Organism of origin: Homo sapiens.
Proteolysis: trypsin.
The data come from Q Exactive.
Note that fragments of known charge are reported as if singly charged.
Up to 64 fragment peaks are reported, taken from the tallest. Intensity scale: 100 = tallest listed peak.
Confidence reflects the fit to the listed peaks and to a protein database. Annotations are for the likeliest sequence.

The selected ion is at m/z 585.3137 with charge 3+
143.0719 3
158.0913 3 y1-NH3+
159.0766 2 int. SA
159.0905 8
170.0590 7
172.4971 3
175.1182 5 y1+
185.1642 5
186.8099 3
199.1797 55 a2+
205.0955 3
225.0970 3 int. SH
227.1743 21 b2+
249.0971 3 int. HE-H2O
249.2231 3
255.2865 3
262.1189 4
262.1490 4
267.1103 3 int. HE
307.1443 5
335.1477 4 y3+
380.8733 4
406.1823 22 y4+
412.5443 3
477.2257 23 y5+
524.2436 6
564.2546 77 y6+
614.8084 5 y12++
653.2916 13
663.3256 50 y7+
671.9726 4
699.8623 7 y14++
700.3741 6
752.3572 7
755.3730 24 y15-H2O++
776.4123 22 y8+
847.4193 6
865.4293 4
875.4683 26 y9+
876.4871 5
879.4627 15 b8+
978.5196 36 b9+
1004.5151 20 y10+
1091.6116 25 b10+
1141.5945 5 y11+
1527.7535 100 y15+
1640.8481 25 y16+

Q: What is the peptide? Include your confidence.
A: LIEGLSHEVIVSAACGR
Certainty: high, 99%

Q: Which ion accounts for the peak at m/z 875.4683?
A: The ion y9+ accounts for m/z 875.4683: the last 9 residues (VIVSAACGR), charge 1+.

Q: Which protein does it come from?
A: Protein RCC2 (RCC2, Q9P258), residues 195 to 211.

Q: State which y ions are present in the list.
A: y1, y3, y4, y5, y6, y7, y8, y9, y10, y11, y12, y14, y15 and y16.

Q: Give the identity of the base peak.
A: m/z 1527.7535 is assigned as y15+, that is, the last 15 residues (EGLSHEVIVSAACGR), charge 1+.